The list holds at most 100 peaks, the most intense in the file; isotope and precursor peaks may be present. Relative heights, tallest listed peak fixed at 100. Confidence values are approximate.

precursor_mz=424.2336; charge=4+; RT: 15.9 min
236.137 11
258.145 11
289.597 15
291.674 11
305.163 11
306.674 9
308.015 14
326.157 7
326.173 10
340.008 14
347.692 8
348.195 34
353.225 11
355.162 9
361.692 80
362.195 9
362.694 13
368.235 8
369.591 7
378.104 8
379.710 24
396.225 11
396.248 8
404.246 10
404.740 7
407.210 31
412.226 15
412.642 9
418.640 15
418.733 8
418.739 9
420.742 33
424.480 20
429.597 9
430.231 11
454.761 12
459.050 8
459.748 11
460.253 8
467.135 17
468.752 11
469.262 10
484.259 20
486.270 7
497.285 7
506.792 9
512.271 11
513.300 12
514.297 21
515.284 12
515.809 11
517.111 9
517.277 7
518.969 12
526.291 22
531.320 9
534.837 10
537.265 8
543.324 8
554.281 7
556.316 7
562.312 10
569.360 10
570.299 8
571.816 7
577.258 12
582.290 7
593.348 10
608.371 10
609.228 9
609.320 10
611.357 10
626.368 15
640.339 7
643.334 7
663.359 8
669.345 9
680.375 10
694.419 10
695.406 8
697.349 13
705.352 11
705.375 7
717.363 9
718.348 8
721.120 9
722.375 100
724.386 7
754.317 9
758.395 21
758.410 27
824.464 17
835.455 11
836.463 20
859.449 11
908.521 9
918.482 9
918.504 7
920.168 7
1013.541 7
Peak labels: 404.246 -> y3 +KKE | 758.410 -> y6 +PEQ | 379.710 -> y6++ | 859.449 -> y7 +T | 430.231 -> y7++ | 407.210 -> b3 +(+42.01)-AHR | 554.281 -> b4 +F | 326.173 -> b5++ +P | 722.375 -> b6 +A | 361.692 -> b6++ | 835.455 -> b7 +L | 468.752 -> b8++ +T | 517.277 -> b9++ +P | 258.145 -> y2-H2O | 514.297 -> y4-H2O | 515.284 -> y4-NH3 | 643.334 -> y5-H2O | 562.312 -> y10-NH3++ | 537.265 -> b4-NH3 | 705.352 -> b6-NH3 | 918.504 -> b8-H2O | 459.748 -> b8-H2O++ | 355.162 -> internal-PEQ | 609.320 -> internal-PALTPE | 362.195 -> b6++ isotope | 460.253 -> b8-H2O++ isotope
Candidates:
1. (+42.01)-AHRFPALTPEQKKE	high
Modifications: acetylation on the N-terminus
Theoretical neutral mass: 1692.8948 Da
Error: +6.2 ppm
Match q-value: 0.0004
From protein: Fructose-bisphosphate aldolase B (Aldob, Q91Y97)
Position in protein: 2-15
Taxon: Mus musculus
Precursor neutral mass: 1692.905 Da
Residues the ladder does not order: A1-R3, E10-Q11, K12-E14

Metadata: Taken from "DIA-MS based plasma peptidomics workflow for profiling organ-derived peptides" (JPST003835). The material is from Mus musculus. The study builds a DIA-MS peptidomics workflow for mouse plasma, using organ-derived peptides to make empirical spectral libraries. Peptide extracts from plasma and eleven organs were acquired by DDA and DIA, used to build libraries, and then applied to plasma DIA data. Sample details: material: liver; extract: endogenous peptide extract. The analysis was done without digesting the sample with a protease. Instrument: timsTOF HT.